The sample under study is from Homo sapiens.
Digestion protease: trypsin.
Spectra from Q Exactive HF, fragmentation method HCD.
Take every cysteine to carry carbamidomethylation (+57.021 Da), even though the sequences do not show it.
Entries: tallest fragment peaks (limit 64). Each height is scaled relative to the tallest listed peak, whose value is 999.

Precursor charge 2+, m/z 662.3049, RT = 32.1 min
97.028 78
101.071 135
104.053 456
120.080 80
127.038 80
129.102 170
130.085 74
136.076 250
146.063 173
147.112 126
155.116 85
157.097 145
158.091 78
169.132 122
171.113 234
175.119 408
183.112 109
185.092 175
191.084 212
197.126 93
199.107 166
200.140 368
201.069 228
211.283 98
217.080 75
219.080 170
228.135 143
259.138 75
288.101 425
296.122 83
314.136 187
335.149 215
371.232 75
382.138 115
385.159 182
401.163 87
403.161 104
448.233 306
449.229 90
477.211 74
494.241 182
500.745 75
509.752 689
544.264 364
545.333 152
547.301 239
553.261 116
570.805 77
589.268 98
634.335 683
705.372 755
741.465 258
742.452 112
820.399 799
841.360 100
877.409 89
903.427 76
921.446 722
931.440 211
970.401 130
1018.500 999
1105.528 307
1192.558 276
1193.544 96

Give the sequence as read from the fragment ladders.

The precursor at m/z 662.3049 with charge 2+ has a neutral mass of 1322.595 Da.

With water plus a proton (19.018) as the starting point, the y ladder from the C-terminus reads:
y1 175.119: +156.101 = R
y2 335.149: +160.030 = C(+57.02)
y3 448.233: +113.084 = L/I
y4 547.301: +99.068 = V
y5 634.335: +87.034 = S
y6 705.372: +71.037 = A
y7 820.399: +115.027 = D
y8 921.446: +101.047 = T
y9 1018.500: +97.054 = P
y10 1105.528: +87.028 = S
y11 1192.558: +87.030 = S
Step from the final y ion to the whole peptide (MH+): 131.04 = M

In the b series, reading runs from the N-terminus and begins at a proton (1.007):
b2 219.080: +218.073 = a gap that fits A + M(+15.99), or M + S (order open)
b4 403.161: +184.081 = a gap that fits P + S (order open)

MSSPTDASVICR is the matched peptide, and its calculated mass is 1322.596 Da. The masses do not tell L from I, so that choice is not read from the ladders.

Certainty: very strong
Fragment annotation:
- y1, 175.12
- y2, 335.15
- y3, 448.23
- y4, 547.30
- y5, 634.34
- y6, 705.37
- y7, 820.40
- y8, 921.45
- y9, 1018.50
- y9 2+, 509.75
- y10, 1105.53
- y10 2+, 553.26
- y11, 1192.56
- b2, 219.08
- b4, 403.16
- y1-NH3, 158.09
- y8-H2O, 903.43
- y9-H2O 2+, 500.75
- y10-H2O 2+, 544.26
- b2-H2O, 201.07
- b3-H2O, 288.10
- b4-H2O, 385.16
- a2, 191.08
- internal SP-CO, 157.10
- internal PT-CO, 171.11
- internal SP, 185.09
- internal PT, 199.11
- internal TD, 217.08
- internal PTD-H2O, 296.12
- internal PTD, 314.14
- internal ASVI, 371.23
- M immonium, 104.05